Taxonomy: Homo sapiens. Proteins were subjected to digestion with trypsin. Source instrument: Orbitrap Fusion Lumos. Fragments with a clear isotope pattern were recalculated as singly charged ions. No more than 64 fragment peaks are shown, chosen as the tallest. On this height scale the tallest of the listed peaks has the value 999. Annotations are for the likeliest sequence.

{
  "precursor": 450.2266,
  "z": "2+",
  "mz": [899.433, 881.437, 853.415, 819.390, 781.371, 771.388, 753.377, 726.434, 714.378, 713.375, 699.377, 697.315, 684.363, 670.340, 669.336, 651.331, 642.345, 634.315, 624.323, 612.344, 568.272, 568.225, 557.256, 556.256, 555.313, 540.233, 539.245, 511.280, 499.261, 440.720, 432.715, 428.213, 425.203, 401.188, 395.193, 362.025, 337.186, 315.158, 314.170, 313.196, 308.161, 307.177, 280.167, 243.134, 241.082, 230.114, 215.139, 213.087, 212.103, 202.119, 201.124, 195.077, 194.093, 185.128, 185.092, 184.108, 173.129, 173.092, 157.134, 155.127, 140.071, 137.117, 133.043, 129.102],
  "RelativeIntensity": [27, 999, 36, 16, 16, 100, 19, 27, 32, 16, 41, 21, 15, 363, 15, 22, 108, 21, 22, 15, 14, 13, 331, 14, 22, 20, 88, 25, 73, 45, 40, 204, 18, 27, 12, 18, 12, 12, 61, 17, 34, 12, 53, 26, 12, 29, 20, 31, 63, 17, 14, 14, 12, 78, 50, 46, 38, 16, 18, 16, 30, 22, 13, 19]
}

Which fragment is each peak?
185.128 y1, 202.119 a2, 212.103 b2-H2O, 213.087 b2-NH3, 230.114 b2, 314.170 y2, 428.213 y3, 539.245 y4-H2O, 540.233 y4-NH3, 557.256 y4, 568.272 b5-H2O, 670.340 y5, 697.315 b6-H2O, 753.377 y6-H2O, 771.388 y6

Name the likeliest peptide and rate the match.
1. QTLENER[Label:13C(6)15N(4)] (confidence 99%)